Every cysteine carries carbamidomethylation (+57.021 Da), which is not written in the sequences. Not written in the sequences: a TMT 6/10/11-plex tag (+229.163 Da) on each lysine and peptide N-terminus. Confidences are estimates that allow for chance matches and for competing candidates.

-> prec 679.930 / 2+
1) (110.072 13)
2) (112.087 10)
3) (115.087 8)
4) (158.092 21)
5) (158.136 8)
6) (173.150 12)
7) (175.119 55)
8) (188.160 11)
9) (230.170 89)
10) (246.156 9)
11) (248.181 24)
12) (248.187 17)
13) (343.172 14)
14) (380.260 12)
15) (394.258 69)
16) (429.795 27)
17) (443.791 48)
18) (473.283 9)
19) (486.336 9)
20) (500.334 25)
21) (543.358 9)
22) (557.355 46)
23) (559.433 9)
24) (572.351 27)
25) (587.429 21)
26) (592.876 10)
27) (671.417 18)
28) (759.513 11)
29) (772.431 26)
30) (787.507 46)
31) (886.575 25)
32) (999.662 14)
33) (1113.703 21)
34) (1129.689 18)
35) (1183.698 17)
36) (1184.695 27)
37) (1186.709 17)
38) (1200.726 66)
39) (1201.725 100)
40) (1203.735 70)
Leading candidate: KAEVINAR, very strong
Cleavages seen: 6 of 7; Neutral mass: 1357.845 Da
What each peak is:
175.119  y1
246.156  y2
473.283  y4
572.351  y5
772.431  y7
587.429  b1
787.507  b3
886.575  b4
443.791  b4++
999.662  b5
500.334  b5++
1113.703  b6
557.355  b6++
592.876  b7++
158.092  y1-NH3
343.172  y3-NH3
559.433  a1
759.513  a3
671.417  parent-NH3++
112.087  imm(R-NH3)
230.170  cleaved tag

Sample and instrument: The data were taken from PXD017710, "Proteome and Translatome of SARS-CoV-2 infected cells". Taxonomy: Homo sapiens. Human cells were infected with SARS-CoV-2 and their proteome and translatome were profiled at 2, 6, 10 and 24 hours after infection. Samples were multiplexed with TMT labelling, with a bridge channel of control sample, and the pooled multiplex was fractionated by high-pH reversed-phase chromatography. Conditions of this sample: run type: fraction series; material: cells; fraction: 6. The proteins had been digested by trypsin. Data were collected with HCD fragmentation on Q Exactive HF.